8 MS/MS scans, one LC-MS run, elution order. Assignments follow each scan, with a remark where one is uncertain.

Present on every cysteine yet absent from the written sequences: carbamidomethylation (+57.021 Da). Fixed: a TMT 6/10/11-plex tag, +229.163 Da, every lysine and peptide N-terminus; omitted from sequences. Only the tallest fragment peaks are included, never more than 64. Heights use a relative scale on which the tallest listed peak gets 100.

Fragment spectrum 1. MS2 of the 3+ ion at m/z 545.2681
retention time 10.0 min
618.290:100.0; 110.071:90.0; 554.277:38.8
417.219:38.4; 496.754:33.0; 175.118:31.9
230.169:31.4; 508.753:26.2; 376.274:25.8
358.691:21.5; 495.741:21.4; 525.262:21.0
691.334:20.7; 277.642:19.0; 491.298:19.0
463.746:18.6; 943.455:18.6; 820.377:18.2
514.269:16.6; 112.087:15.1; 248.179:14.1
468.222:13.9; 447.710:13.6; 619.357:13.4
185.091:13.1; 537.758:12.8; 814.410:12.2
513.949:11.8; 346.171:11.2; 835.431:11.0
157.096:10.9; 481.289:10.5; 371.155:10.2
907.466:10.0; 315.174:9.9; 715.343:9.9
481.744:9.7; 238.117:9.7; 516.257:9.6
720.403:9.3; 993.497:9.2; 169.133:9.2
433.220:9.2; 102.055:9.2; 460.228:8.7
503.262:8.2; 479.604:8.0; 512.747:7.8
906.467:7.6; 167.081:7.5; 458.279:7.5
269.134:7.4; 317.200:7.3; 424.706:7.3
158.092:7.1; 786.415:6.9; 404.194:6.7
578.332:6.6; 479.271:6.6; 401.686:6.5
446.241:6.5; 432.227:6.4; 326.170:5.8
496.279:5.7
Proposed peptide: SEGDPVEHHGQGR
Assignment confidence: very strong, 99%
Fragment matches: 618.290 is b4 | 110.071 is Imm-H | 554.277 is y5 | 417.219 is y4 | 175.118 is y1 | 230.169 is whole tag | 508.753 is y9(2+) | 691.334 is y6 | 277.642 is y5(2+) | 943.455 is b7 | 820.377 is y7 | 112.087 is Imm-R-17 | 814.410 is b6 | 346.171 is y6(2+) | 715.343 is b5 | 102.055 is Imm-E | 460.228 is y8(2+) | 503.262 is b3 | 317.200 is b1 | 158.092 is y1-17 | 786.415 is a6 | 401.686 is y7-18(2+) | 446.241 is b2 | 326.170 is internal PVE

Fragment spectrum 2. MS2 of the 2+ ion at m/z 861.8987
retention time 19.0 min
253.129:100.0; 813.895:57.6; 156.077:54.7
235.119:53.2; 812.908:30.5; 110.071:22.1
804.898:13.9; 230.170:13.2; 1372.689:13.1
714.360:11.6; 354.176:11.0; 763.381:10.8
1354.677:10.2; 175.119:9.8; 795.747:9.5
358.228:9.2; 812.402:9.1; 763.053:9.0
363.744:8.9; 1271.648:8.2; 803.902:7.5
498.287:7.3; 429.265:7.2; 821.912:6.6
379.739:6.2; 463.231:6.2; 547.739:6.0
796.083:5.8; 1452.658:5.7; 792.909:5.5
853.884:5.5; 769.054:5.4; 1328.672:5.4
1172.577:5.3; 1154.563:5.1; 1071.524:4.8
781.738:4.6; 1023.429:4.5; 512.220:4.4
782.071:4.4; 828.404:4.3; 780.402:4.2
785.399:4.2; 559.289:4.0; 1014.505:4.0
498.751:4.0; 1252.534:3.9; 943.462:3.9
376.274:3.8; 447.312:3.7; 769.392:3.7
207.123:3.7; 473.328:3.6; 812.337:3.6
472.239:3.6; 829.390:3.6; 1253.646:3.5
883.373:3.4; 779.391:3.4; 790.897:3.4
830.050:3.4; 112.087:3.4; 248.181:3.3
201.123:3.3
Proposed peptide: QAS[+79.9663]TDAGTAGTVTPH
Assignment confidence: strong, 90%
Competing matches: QAST[+79.9663]DAGTAGTVTPH (very weak, 10%)
The fragments leave the site open.
Fragment matches (best match): 253.129 is y2 | 156.077 is y1 | 235.119 is y2-18 | 812.908 is p-98(2+) | 110.071 is Imm-H | 230.170 is whole tag | 1372.689 is b13-98 | 714.360 is b5-98 | 354.176 is y3 | 358.228 is b1 | 1271.648 is b12-98 | 498.287 is b3-98 | 429.265 is b2 | 1452.658 is b13-18 | 1172.577 is b11-98 | 1071.524 is b10-98 | 1023.429 is b8-18 | 785.399 is b6-98 | 1014.505 is b9-98 | 1252.534 is b11-18 | 943.462 is b8-98 | 812.337 is b5 | 883.373 is b6 | 201.123 is internal TV

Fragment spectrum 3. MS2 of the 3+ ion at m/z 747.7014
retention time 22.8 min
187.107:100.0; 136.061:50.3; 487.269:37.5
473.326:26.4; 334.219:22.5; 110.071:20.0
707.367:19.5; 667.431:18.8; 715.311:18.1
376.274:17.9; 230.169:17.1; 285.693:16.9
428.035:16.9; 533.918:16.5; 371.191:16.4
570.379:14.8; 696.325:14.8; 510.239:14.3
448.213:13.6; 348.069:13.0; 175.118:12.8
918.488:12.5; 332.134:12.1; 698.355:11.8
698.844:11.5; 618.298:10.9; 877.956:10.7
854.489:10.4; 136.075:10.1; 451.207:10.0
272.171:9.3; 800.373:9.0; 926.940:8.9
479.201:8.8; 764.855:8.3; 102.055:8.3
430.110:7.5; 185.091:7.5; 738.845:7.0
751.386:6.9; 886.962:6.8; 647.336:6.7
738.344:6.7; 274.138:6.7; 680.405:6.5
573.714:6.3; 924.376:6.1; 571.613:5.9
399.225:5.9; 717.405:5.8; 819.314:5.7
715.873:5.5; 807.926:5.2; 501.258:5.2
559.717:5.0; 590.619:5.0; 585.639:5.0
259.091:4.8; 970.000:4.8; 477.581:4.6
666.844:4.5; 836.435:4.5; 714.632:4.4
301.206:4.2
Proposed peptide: TSS[+79.9663]PGRPAEAQHALGTPSPA
Assignment confidence: moderate, 65%
Competing matches: TS[+79.9663]SPGRPAEAQHALGTPSPA (very weak, 20%); T[+79.9663]SSPGRPAEAQHALGTPSPA (very weak, 15%)
The fragments leave the site open.
Fragment matches (best match): 187.107 is y2 | 487.269 is b3-98 | 110.071 is Imm-H | 230.169 is whole tag | 371.191 is y4 | 696.325 is b11(2+) | 448.213 is b6(2+) | 800.373 is b13(2+) | 926.940 is b16-18(2+) | 764.855 is b12(2+) | 102.055 is Imm-E | 751.386 is b13-98(2+) | 886.962 is b16-98(2+) | 647.336 is b11-98(2+) | 274.138 is y3 | 399.225 is b6-98(2+) | 715.873 is b12-98(2+) | 807.926 is b14-98(2+) | 836.435 is b15-98(2+)

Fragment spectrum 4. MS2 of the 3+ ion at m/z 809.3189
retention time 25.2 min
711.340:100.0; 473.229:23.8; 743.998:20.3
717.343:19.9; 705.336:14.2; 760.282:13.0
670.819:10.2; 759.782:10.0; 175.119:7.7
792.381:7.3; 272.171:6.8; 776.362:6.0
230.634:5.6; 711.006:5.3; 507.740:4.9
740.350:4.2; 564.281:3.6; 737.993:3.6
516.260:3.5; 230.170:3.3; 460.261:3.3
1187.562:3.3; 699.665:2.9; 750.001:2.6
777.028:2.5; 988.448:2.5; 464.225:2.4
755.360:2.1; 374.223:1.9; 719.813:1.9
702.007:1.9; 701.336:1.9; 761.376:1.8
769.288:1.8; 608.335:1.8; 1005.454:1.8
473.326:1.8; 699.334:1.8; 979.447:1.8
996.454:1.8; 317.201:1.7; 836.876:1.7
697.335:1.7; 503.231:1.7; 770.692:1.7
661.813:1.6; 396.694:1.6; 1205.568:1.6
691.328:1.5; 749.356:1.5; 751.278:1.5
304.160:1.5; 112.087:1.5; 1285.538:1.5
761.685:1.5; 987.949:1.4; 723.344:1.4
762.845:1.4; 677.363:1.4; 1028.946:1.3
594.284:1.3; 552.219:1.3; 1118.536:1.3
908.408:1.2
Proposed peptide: SGPHS[+79.9663]DS[+79.9663]GSLS[+79.9663]PSWDRER
Assignment confidence: weak, 40%
Competing matches: SGPHS[+79.9663]DSGS[+79.9663]LS[+79.9663]PSWDRER (weak, 40%); SGPHS[+79.9663]DSGS[+79.9663]LSPS[+79.9663]WDRER (very weak, 5%); SGPHS[+79.9663]DS[+79.9663]GSLSPS[+79.9663]WDRER (very weak, 5%)
The fragments leave the site open.
Fragment matches (best match): 473.229 is y7(2+) | 760.282 is y12-17(2+) | 175.119 is y1 | 792.381 is b6-98 | 230.634 is y3(2+) | 507.740 is y8-98(2+) | 564.281 is y9-98(2+) | 230.170 is whole tag | 460.261 is y3 | 464.225 is y7-18(2+) | 374.223 is b2 | 719.813 is y12-98(2+) | 608.335 is b4 | 317.201 is b1 | 396.694 is b6-98(2+) | 304.160 is y2 | 112.087 is Imm-R-17 | 552.219 is b9-98(2+)

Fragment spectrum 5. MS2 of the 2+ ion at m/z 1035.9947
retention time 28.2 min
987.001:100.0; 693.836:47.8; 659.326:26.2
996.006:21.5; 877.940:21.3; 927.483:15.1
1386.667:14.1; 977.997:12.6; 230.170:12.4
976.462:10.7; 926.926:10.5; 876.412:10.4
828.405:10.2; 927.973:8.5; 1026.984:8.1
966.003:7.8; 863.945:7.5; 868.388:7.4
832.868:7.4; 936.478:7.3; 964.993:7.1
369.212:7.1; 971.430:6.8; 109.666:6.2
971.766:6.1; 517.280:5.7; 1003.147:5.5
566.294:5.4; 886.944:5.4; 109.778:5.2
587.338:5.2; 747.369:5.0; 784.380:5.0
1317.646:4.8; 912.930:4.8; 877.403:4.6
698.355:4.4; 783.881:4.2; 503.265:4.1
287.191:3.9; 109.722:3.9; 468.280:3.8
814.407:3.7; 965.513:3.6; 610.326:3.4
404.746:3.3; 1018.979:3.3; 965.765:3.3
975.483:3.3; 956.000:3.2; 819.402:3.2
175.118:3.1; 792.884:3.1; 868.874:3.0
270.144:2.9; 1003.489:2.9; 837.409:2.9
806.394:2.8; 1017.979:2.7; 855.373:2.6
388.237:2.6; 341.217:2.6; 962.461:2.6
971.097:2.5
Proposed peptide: GTETEEVRADS[+79.9663]PTAVVT
Assignment confidence: very strong, 99%
Fragment matches: 987.001 is p-98(2+) | 693.836 is b11-98(2+) | 659.326 is b10(2+) | 877.940 is b15-98(2+) | 1386.667 is b11-98 | 230.170 is whole tag | 976.462 is b16(2+) | 926.926 is b15(2+) | 876.412 is b6 | 828.405 is b14-98(2+) | 1026.984 is p-18(2+) | 868.388 is b14-18(2+) | 832.868 is b13-18(2+) | 369.212 is internal PTAV | 517.280 is b3 | 566.294 is b8(2+) | 587.338 is y6 | 747.369 is b5 | 1317.646 is b10 | 287.191 is b1 | 468.280 is internal PTAVV | 975.483 is b7 | 792.884 is b13-98(2+) | 868.874 is b14-17(2+) | 270.144 is internal PTA | 388.237 is b2

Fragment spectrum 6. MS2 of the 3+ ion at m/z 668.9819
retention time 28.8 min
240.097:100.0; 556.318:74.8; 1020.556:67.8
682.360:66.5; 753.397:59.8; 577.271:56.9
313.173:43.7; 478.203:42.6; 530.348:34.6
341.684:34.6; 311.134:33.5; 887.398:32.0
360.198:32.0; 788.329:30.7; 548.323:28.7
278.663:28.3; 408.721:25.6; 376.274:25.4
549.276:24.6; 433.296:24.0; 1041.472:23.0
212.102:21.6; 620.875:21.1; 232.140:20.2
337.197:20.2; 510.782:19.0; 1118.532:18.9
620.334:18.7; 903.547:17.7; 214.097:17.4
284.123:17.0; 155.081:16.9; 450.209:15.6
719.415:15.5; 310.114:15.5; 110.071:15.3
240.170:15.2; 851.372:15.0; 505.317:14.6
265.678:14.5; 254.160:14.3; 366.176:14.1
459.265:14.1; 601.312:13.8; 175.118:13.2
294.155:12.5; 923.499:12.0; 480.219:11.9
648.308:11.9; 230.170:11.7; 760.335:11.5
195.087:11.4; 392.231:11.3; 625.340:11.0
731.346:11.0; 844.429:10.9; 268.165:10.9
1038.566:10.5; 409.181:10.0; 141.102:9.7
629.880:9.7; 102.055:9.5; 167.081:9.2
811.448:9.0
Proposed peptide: unidentified

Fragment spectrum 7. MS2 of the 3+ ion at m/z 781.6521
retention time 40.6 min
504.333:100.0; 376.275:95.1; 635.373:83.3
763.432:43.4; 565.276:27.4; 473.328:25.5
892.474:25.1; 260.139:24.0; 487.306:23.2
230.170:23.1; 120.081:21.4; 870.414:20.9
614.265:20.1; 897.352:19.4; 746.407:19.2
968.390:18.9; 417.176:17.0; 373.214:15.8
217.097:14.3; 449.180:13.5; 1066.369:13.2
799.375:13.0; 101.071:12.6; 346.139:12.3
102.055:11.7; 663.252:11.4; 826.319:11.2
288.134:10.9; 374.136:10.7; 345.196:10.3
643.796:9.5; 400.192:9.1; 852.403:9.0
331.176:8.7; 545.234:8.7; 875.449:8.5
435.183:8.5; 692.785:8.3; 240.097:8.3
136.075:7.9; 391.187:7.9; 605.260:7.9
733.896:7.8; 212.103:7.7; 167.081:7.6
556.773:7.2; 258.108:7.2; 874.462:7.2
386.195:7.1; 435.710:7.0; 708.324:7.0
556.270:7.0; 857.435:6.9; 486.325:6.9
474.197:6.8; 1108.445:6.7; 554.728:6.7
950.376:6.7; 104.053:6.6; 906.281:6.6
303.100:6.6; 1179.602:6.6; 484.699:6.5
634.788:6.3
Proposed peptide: DTS[+79.9663]S[+79.9663]GSAAAS[+79.9663]FEQMQK
Assignment confidence: very weak, 35%
Competing matches: DTS[+79.9663]SGS[+79.9663]AAAS[+79.9663]FEQMQK (very weak, 15%); DT[+79.9663]SS[+79.9663]GSAAAS[+79.9663]FEQMQK (very weak, 15%); DTSS[+79.9663]GS[+79.9663]AAAS[+79.9663]FEQMQK (very weak, 15%)
The fragments leave the site open.
Fragment matches (best match): 504.333 is y2 | 376.275 is y1 | 635.373 is y3 | 763.432 is y4 | 892.474 is y5 | 487.306 is y2-17 | 230.170 is whole tag | 120.081 is Imm-F | 897.352 is b7-98 | 746.407 is y4-17 | 968.390 is b8-98 | 1066.369 is b8 | 101.071 is Imm-Q | 102.055 is Imm-E | 826.319 is b6-98 | 345.196 is b1 | 875.449 is y5-17 | 240.097 is internal EQ-18 | 258.108 is internal EQ | 874.462 is y5-18 | 486.325 is y2-18 | 104.053 is Imm-M | 906.281 is b6-18 | 1179.602 is y8-98

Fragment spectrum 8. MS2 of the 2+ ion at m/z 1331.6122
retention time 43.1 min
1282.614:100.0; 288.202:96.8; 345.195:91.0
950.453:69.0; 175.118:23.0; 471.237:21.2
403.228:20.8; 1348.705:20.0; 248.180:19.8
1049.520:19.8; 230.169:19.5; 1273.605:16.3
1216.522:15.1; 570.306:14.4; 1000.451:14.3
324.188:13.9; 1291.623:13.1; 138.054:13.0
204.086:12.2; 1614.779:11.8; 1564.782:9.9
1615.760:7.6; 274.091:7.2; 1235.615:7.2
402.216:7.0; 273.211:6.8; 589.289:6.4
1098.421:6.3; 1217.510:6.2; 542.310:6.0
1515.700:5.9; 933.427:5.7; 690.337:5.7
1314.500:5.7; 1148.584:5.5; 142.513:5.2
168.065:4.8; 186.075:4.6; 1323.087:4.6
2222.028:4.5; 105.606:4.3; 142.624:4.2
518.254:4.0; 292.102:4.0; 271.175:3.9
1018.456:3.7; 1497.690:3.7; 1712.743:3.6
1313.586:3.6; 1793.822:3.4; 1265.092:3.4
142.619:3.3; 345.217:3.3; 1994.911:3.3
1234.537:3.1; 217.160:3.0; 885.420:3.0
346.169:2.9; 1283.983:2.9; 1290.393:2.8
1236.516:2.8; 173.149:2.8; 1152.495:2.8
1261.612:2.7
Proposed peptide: N[+0.9840]GS[+79.9663]VSNNDTDLSVVPYTADDIR
Assignment confidence: strong, 90%
Fragment matches: 1282.614 is p-98(2+) | 288.202 is y2 | 345.195 is b1 | 950.453 is y8 | 175.118 is y1 | 471.237 is b3-98 | 403.228 is y3 | 1348.705 is y12 | 1049.520 is y9 | 230.169 is whole tag | 1216.522 is b10-98 | 570.306 is b4-98 | 1000.451 is b8-98 | 1614.779 is b14-98 | 1564.782 is y14 | 1235.615 is y11 | 402.216 is b2 | 589.289 is y5 | 1098.421 is b8 | 1515.700 is b13-98 | 933.427 is y8-17 | 690.337 is y6 | 1314.500 is b10 | 1148.584 is y10 | 1323.087 is p-17(2+) | 518.254 is y4 | 271.175 is y2-17 | 1712.743 is b14 | 1793.822 is y16 | 1994.911 is y18 | 885.420 is b7-98

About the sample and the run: In terms of species, the sample is from Danio rerio. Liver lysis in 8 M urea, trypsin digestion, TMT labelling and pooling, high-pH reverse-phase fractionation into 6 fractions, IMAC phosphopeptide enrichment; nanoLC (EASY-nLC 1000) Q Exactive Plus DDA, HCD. The enzyme used for digestion was trypsin. Spectra from Q Exactive Plus, fragmentation method HCD.